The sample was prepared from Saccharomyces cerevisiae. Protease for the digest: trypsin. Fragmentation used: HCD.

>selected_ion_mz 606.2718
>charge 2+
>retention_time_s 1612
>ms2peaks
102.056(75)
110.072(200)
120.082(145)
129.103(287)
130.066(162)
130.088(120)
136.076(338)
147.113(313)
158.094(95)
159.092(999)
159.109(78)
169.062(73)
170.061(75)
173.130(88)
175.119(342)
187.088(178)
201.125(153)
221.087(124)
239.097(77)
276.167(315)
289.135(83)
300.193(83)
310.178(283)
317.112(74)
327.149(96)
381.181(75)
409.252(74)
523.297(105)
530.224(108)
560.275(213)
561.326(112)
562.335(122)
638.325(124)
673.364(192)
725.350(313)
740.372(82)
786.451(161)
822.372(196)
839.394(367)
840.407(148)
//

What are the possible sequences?
EGWNSDNVYK, 0.99

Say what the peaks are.
147.113 is y1 | 310.178 is y2 | 409.252 is y3 | 523.297 is y4 | 638.325 is y5 | 725.350 is y6 | 839.394 is y7 | 129.103 is y1-H2O | 130.088 is y1-NH3 | 822.372 is y7-NH3 | 169.062 is b2-H2O | 102.056 is a1 | 317.112 is NSD internal | 136.076 is Imm-Y | 159.092 is Imm-W

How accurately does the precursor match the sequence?
The computed m/z is 606.2700; the error is therefore +3.0 ppm.